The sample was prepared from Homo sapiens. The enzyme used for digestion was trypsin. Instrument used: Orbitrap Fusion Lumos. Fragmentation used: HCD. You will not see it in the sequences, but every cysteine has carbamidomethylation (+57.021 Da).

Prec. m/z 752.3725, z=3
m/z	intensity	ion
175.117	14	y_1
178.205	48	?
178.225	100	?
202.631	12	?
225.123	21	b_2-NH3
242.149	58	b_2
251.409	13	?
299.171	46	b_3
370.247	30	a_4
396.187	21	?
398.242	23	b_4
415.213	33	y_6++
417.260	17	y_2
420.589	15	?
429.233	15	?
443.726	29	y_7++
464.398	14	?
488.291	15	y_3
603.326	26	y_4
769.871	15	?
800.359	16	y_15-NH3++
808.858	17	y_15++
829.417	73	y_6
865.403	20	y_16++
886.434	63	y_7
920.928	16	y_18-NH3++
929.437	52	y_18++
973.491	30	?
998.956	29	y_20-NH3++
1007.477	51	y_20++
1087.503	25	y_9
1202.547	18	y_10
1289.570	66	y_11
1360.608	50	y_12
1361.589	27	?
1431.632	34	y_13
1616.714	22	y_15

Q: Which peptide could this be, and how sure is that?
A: LQGVGALGQAASDNSGPEDAK[+114.0429]R
Assignment confidence: 0.99